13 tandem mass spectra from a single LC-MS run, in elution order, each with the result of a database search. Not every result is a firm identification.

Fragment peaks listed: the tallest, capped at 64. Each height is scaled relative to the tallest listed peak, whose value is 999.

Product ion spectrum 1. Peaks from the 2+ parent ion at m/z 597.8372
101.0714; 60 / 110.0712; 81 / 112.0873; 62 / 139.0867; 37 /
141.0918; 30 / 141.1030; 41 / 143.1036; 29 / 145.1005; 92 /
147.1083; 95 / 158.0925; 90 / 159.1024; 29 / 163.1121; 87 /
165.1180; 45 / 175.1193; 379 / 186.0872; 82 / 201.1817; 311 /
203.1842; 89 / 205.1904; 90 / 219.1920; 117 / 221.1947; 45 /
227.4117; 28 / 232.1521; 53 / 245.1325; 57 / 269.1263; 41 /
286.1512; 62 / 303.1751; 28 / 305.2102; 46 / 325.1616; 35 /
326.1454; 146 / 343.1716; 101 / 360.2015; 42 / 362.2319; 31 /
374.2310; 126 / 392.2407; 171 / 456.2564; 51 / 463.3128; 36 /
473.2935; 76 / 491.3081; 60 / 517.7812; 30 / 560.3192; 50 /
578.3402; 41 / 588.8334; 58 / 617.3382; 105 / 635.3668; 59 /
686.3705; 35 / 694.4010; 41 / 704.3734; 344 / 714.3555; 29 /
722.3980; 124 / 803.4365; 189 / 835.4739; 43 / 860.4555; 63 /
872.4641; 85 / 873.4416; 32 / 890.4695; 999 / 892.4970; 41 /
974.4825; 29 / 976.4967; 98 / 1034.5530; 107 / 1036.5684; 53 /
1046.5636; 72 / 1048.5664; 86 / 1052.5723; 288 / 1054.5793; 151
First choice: (+304.21)-SVSSGLGQR
Certainty: low, 45%
Next best: (+304.21)-VSSSGLGQR (very low, 30%); another sequence or form (very low, 25%)
These differ by one swap of neighbours.
Peak labels (top candidate): 101.07 (imm(Q)) | 112.09 (imm(R-NH3)) | 158.09 (y1-NH3) | 175.12 (y1) | 286.15 (y2-NH3) | 303.18 (y2) | 305.21 (cleaved tag) | 343.17 (y3-NH3) | 360.20 (y3) | 392.24 (b1) | 456.26 (y4-NH3) | 463.31 (a2) | 473.29 (b2-H2O) | 491.31 (b2) | 578.34 (b3) | 588.83 (precursor-H2O++) | 617.34 (y6) | 686.37 (y7-H2O) | 694.40 (a5) | 704.37 (y7) | 722.40 (b5) | 803.44 (y8) | 835.47 (b6) | 892.50 (b7)

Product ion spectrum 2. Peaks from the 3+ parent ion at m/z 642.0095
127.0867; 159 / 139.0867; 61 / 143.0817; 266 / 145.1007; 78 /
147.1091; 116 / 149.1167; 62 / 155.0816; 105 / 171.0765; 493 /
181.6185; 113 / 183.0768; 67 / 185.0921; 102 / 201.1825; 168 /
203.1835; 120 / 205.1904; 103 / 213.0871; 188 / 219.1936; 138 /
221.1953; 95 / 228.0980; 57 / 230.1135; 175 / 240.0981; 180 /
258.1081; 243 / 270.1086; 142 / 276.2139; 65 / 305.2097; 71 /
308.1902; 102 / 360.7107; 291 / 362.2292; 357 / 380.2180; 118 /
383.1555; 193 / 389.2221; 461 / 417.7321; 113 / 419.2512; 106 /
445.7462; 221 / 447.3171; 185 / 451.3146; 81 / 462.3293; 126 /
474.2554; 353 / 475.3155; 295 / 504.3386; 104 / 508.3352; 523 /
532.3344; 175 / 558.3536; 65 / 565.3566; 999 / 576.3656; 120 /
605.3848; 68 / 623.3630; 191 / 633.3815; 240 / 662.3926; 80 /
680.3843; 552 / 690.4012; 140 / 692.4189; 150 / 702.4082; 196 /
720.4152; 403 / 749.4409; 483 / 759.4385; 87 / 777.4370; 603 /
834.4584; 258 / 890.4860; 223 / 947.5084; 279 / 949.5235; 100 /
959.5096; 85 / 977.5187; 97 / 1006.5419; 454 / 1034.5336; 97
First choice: no confident match

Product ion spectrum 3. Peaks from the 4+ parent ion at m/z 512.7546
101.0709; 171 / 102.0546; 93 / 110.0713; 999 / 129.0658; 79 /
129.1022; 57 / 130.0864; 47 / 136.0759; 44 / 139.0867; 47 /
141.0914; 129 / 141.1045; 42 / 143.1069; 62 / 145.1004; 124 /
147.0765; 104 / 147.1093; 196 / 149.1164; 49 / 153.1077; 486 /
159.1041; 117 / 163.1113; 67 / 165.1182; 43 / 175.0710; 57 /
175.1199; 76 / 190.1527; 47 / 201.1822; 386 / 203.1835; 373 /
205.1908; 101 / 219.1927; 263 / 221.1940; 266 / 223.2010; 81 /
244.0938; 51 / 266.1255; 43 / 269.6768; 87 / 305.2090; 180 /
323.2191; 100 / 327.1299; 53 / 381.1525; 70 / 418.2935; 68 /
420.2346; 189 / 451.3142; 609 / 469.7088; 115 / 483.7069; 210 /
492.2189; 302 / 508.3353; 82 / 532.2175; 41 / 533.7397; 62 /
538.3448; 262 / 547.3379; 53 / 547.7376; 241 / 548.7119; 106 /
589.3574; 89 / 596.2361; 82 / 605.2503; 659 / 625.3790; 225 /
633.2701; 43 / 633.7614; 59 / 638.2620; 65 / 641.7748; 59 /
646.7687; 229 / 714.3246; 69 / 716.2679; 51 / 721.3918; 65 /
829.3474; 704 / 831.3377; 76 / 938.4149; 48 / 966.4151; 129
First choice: unidentified

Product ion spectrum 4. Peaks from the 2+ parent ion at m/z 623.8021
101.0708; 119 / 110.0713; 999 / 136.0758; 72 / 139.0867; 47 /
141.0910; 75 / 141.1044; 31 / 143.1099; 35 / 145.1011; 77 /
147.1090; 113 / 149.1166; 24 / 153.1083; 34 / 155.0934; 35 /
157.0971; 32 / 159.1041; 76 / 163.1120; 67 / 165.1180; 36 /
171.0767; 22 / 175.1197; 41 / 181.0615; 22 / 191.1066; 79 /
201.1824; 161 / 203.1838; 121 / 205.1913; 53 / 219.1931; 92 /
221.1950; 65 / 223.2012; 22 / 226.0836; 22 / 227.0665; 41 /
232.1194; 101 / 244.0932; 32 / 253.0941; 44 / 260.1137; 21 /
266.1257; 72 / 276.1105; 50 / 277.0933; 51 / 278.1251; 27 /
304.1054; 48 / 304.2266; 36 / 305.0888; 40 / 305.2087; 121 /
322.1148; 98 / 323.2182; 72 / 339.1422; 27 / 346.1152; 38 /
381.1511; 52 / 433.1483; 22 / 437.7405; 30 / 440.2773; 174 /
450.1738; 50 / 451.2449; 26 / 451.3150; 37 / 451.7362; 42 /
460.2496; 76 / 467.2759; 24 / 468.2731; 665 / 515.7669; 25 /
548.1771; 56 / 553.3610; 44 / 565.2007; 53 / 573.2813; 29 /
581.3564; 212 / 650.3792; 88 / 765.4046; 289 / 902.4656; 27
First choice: no confident match

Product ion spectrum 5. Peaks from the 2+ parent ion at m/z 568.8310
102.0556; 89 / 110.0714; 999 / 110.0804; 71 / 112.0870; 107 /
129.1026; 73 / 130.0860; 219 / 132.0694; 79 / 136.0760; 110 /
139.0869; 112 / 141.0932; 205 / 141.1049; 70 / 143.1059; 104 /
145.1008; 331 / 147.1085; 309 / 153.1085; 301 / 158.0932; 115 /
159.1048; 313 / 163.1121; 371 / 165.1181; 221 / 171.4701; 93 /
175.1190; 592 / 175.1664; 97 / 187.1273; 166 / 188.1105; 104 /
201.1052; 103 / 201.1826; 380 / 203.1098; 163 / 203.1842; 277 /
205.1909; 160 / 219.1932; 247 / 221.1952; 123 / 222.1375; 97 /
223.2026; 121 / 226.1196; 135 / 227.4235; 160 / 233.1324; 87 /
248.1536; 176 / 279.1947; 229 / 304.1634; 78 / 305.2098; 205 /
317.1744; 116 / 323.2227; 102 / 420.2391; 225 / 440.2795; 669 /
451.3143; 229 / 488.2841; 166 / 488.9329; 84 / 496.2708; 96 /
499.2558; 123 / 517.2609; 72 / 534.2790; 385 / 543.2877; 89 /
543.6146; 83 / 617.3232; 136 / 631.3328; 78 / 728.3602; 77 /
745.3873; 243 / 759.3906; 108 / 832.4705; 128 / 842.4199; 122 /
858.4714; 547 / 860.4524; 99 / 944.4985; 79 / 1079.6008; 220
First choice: no confident match

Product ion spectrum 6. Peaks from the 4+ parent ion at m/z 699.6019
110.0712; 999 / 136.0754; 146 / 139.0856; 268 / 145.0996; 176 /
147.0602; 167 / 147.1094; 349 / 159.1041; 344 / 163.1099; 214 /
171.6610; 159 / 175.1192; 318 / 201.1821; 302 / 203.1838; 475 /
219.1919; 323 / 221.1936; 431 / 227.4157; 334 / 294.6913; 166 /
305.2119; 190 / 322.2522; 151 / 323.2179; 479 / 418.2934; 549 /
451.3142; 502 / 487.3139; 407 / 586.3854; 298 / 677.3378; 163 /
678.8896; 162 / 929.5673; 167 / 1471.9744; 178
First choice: unknown

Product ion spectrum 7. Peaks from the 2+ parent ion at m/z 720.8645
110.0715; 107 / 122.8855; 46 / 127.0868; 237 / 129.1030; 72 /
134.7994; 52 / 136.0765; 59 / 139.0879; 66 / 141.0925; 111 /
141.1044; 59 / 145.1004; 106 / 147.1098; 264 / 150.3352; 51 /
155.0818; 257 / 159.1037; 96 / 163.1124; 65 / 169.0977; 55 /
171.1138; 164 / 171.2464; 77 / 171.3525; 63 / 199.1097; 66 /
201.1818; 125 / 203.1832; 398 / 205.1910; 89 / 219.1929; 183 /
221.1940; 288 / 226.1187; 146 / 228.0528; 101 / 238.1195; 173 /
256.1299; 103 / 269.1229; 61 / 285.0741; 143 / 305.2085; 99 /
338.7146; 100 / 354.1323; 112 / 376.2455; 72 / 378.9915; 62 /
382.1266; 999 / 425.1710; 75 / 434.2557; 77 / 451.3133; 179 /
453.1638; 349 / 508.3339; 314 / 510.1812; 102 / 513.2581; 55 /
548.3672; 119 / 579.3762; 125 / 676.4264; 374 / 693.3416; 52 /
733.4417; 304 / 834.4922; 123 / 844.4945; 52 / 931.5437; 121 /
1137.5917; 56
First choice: unassigned

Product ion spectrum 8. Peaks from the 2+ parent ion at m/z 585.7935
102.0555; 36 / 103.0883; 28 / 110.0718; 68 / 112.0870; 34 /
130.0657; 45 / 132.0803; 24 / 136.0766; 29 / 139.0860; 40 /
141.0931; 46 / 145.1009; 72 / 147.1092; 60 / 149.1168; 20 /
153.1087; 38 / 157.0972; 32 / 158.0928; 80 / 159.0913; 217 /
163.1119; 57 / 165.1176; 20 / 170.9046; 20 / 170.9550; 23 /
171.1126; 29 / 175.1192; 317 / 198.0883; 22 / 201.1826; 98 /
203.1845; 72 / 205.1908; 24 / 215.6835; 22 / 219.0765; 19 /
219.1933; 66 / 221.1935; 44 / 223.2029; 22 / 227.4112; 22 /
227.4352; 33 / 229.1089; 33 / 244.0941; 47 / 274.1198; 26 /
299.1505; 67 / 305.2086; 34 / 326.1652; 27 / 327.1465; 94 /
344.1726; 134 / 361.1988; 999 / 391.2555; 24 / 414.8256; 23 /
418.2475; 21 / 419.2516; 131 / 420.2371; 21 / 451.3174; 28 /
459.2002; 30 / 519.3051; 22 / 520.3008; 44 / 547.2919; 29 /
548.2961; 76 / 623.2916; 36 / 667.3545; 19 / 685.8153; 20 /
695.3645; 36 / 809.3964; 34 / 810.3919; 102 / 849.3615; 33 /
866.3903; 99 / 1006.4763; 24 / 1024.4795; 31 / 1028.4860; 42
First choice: no peptide assigned

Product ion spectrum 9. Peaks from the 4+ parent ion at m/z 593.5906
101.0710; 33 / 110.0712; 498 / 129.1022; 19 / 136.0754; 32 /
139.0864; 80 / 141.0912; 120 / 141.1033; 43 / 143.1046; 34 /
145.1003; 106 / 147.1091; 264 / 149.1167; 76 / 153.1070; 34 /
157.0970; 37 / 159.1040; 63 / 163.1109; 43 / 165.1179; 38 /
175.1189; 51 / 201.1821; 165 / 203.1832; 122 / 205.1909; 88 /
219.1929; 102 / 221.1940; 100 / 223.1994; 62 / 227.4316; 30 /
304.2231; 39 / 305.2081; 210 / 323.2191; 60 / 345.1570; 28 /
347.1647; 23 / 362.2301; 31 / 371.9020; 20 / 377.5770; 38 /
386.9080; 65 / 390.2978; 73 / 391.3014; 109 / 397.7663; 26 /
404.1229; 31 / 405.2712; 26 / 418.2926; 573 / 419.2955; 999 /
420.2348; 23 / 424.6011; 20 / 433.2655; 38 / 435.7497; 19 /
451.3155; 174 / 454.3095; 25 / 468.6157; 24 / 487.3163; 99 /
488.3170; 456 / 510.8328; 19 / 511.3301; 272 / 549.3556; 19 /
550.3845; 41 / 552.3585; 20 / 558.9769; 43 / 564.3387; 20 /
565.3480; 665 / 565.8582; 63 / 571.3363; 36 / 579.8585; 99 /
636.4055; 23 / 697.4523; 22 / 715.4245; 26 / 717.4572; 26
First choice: (+304.21)-GK(+304.21)LNHLC(+57.02)GADFVK(+304.21)
Certainty: medium, 75%
Next best: another sequence or form (very low, 25%)
Peak labels: 110.07 (imm(H)) | 305.21 (cleaved tag) | 362.23 (b1) | 386.91 (b5+++) | 397.77 (b2++) | 404.12 (internal C(+57.02)GAD) | 424.60 (b6+++) | 451.32 (y1) | 454.31 (b3++) | 511.33 (b4++) | 550.38 (y2) | 558.98 (b10+++) | 571.34 (b5-NH3++) | 579.86 (b5++) | 636.41 (b6++) | 697.45 (y3)

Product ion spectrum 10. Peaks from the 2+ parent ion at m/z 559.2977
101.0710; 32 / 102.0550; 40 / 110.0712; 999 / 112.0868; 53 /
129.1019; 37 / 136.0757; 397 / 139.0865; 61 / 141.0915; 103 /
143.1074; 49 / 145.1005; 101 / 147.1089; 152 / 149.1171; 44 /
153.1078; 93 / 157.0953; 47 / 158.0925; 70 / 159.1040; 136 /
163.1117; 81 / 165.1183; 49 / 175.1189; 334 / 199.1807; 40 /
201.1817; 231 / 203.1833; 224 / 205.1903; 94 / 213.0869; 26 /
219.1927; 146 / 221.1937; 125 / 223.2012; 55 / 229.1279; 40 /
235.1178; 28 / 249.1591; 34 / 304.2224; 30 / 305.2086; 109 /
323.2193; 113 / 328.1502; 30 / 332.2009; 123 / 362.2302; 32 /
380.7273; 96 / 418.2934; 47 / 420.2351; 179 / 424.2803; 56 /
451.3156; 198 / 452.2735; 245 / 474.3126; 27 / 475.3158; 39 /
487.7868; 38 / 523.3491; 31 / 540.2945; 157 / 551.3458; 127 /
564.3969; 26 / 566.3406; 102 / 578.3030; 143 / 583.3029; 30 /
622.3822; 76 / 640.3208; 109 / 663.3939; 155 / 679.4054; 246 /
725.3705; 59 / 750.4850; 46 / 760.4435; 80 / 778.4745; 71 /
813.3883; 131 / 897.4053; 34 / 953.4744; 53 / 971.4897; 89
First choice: (+304.21)-GTDFFAR
Certainty: low, 50%
Next best: another sequence or form (low, 50%)
Peak labels: 112.09 (imm(R-NH3)) | 158.09 (y1-NH3) | 175.12 (y1) | 229.13 (y2-NH3) | 305.21 (cleaved tag) | 362.23 (b1) | 540.29 (y4) | 578.30 (b3) | 725.37 (b4)

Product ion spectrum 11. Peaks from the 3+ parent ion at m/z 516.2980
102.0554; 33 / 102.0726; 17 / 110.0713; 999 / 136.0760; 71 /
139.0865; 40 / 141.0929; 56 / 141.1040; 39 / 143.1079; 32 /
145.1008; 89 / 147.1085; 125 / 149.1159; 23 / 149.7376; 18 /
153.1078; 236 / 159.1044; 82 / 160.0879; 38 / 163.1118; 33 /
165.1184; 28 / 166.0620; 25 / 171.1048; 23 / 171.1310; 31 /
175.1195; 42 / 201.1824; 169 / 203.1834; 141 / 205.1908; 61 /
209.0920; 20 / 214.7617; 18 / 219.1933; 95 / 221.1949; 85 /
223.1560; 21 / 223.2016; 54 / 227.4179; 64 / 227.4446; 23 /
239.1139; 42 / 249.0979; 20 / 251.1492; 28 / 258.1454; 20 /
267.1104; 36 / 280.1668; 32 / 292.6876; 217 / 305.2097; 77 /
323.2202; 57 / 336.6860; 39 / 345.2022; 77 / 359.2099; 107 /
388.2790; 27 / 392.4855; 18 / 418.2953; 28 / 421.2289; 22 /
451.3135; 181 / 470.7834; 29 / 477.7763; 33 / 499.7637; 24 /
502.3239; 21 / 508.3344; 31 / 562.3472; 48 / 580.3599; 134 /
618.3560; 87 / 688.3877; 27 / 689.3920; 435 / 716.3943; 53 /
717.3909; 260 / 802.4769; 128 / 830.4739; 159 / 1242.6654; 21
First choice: unidentified

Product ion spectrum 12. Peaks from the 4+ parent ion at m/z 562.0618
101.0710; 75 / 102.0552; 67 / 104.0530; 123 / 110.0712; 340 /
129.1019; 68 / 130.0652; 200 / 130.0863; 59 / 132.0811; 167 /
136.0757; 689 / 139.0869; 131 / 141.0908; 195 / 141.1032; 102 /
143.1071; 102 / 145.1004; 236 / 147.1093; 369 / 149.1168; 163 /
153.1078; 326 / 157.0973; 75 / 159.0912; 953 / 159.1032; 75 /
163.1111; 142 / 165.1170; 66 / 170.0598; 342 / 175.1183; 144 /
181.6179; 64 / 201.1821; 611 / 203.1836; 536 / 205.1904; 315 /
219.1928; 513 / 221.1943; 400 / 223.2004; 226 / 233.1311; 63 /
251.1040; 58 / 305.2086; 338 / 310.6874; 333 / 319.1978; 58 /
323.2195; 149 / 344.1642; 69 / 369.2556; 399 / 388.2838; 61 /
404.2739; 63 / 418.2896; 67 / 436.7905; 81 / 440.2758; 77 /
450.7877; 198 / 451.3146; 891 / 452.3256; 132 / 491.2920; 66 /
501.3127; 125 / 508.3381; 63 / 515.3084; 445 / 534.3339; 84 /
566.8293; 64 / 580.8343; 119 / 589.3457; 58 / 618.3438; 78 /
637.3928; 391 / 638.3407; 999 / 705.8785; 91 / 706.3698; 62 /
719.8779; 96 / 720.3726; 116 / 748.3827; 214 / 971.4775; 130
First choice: (+304.21)-K(+304.21)YEMDYGIWK(+304.21)
Certainty: high, 98%
Peak labels: 102.06 (imm(E)) | 104.05 (imm(M)) | 136.08 (imm(Y)) | 159.09 (imm(W)) | 305.21 (cleaved tag) | 310.69 (y2-NH3++) | 319.20 (y2++) | 369.26 (b1++) | 450.79 (b2++) | 451.31 (y1) | 515.31 (b3++) | 580.83 (b4++) | 637.39 (y2) | 638.34 (b5++) | 719.88 (b6++) | 748.38 (b7++)

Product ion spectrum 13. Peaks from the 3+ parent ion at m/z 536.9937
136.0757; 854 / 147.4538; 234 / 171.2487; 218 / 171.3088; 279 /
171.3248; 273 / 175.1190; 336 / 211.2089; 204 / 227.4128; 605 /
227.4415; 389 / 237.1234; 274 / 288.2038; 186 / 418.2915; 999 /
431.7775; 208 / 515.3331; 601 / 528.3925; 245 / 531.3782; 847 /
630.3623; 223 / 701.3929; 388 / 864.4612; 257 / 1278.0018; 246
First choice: (+304.21)-LLLTYADNILR
Certainty: high, 98%
Peak labels: 136.08 (imm(Y)) | 175.12 (y1) | 288.20 (y2) | 418.29 (b1) | 515.33 (y4) | 531.38 (b2) | 630.36 (y5) | 701.39 (y6) | 864.46 (y7)

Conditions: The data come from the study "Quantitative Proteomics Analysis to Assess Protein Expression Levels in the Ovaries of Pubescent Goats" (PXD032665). Sample origin: Capra hircus. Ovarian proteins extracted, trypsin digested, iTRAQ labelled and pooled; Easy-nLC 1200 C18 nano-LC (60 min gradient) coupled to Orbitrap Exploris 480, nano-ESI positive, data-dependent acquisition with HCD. Sample conditions: strain: Anhui white goat; material: ovary; itraq mix: prepubertal and pubertal ovaries. Peptides were generated by digestion with trypsin.